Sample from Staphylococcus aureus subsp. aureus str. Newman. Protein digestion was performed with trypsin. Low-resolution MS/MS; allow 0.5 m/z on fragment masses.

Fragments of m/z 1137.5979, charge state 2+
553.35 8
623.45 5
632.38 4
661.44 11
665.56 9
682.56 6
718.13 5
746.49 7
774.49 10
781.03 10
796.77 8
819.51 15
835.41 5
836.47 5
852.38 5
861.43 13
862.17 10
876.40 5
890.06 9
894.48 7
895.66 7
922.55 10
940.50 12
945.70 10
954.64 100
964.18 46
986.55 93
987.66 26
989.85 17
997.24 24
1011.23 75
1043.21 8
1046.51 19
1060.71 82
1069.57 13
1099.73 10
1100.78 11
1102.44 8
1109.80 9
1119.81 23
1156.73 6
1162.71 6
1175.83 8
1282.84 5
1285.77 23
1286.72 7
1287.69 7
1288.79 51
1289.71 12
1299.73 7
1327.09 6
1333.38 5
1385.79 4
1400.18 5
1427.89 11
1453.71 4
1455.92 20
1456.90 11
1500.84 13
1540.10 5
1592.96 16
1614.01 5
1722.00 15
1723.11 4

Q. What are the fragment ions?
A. y(5) (553.35), y(6) +E (682.56), y(7) +H (819.51), y(9) +GI (989.85), y(11) +GE (1175.83), y(12) +I (1288.79), y(14) +PD (1500.84), y(15) +L (1614.01), y(17)++ +FR[Label:13C(6)15N(4)] (964.18), y(19)++ +FE (1102.44), b(5) (661.44), b(6) +L (774.49), b(8) +PD (986.55), b(9) +I (1099.73), b(10) +G (1156.73), b(11) +E (1285.77), b(13) +GI (1455.92), b(14) +H (1592.96), b(15) +E (1722.00), b(16)++ +G (890.06), b(17)++ +E (954.64), b(18)++ +I (1011.23), b(19)++ +V (1060.71), y(6)-NH3 (665.56), y(10)-H2O (1100.78), y(13)-H2O (1385.79), a(6) (746.49), a(13) (1427.89), b(8) M+1 (987.66), b(11) M+1 (1286.72), y(12) M+1 (1289.71), b(13) M+1 (1456.90), b(15) M+1 (1723.11)

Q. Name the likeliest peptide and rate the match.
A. AFEFR[Label:13C(6)15N(4)]LPDIGEGIHEGEIVK[Label:13C(6)15N(2)] [99%]

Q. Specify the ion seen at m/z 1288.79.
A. m/z 1288.79 is due to y(12), that is, the last 12 residues (IGEGIHEGEIVK), charge 1+.